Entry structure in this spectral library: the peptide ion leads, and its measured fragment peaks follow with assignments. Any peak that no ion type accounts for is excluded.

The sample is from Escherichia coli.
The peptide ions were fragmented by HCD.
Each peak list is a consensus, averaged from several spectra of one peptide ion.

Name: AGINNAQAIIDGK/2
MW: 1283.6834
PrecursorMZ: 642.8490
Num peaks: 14
101.071 342 a2
129.102 754 y1-H2O
130.087 323 y1-NH3
147.113 458 y1
204.135 857 y2
319.162 855 y3
432.246 999 y4
545.332 348 y5
616.368 787 y6
727.407 317 y7-NH3
744.429 641 y7
815.466 630 y8
929.510 738 y9
1043.550 725 y10
Estimated probability: 99%